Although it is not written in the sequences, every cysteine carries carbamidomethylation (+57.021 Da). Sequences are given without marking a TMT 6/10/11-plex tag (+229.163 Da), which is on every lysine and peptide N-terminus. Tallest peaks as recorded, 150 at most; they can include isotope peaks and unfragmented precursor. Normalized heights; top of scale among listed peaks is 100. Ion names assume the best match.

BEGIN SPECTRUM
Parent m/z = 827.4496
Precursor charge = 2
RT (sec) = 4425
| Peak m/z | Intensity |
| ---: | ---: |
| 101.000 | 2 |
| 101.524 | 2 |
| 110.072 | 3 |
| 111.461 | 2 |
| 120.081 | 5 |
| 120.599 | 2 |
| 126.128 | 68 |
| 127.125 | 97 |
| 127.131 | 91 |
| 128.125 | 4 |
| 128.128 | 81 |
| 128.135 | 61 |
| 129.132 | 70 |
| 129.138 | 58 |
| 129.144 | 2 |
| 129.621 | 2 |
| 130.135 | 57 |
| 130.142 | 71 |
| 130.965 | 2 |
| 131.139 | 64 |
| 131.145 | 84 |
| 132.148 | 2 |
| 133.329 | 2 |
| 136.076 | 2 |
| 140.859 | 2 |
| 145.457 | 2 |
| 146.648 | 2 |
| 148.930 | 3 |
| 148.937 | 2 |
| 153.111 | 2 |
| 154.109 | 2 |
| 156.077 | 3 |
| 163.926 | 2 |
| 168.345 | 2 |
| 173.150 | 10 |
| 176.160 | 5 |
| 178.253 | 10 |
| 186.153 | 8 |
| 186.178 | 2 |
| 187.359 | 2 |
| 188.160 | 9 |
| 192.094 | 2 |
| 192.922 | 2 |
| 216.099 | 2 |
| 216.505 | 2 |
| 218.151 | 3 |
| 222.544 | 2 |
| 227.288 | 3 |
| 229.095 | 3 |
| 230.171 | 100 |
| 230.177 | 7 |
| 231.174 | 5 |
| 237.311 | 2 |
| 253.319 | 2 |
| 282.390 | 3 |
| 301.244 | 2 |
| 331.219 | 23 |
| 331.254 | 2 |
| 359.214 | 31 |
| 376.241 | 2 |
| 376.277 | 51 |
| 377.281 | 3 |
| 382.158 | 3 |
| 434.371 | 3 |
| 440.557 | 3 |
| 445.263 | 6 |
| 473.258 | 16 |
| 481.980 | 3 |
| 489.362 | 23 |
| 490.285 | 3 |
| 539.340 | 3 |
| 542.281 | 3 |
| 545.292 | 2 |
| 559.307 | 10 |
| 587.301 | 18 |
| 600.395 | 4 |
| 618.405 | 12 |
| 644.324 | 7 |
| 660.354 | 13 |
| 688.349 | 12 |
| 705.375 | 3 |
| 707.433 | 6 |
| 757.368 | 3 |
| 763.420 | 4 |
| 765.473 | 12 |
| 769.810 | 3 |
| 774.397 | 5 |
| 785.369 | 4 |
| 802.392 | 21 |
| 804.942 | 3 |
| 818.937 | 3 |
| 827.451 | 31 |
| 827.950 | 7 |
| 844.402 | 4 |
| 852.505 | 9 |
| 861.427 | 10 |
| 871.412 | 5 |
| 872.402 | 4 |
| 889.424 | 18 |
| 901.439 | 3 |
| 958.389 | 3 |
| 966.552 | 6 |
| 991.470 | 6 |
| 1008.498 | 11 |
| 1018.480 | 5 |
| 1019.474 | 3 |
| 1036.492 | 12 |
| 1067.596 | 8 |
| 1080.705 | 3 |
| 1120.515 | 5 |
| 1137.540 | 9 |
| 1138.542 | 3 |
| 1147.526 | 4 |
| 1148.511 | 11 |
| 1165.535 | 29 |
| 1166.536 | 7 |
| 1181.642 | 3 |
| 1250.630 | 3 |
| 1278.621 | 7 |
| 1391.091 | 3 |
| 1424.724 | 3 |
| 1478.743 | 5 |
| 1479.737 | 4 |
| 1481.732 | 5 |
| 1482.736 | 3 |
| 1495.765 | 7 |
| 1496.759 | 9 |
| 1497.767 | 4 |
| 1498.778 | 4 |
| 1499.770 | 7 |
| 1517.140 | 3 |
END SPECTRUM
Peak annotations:
- 376.277: y1
- 489.362: y2
- 618.405: y3
- 765.473: y4
- 852.505: y5
- 966.552: y6
- 1067.596: y7
- 1181.642: y8
- 359.214: b1
- 473.258: b2
- 587.301: b3
- 688.349: b4
- 802.392: b5
- 889.424: b6
- 1036.492: b7
- 1165.535: b8
- 1278.621: b9
- 600.395: y3-H2O
- 785.369: b5-NH3
- 871.412: b6-H2O
- 872.402: b6-NH3
- 1018.480: b7-H2O
- 1147.526: b8-H2O
- 1148.511: b8-NH3
- 331.219: a1
- 445.263: a2
- 559.307: a3
- 660.354: a4
- 774.397: a5
- 861.427: a6
- 1008.498: a7
- 1137.540: a8
- 1250.630: a9
- 818.937: p-NH3++
- 827.451: p++
- 216.099: internal NT
- 229.095: internal NN
- 120.081: immonium F
- 230.171: whole tag
- 126.128: reporter
- 127.125: reporter
- 127.131: reporter
- 128.125: reporter
- 128.128: reporter
- 128.135: reporter
- 129.132: reporter
- 129.138: reporter
- 129.144: reporter
- 130.135: reporter
- 130.142: reporter
- 131.139: reporter
- 131.145: reporter
- 132.148: reporter M+1
- 231.174: whole tag M+1
- 377.281: y1 M+1
- 827.950: p++ M+1
- 1019.474: b7-H2O M+1
- 1138.542: a8 M+1
- 1166.536: b8 M+1
ID: ENNTNSFEIK
Posterior probability: 0.99
Modified residues: only the fixed ones
Formula: C66[13C]8H118N16[15N]2O24
Monoisotopic mass: 1652.8775 Da
Error: +4.3 ppm
Intensity explained: 85%
Bonds covered: 9 of 9

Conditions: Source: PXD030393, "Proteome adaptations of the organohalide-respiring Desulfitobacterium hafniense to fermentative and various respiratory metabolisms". Sample origin: Desulfitobacterium hafniense DCB-2. Experimental condition: strain: DCB-2; material: cells; extract: OFF-Gel peptide fraction; fraction: 01. For digestion, trypsin was used. MS instrument: Orbitrap Fusion Lumos | fragmentation: HCD.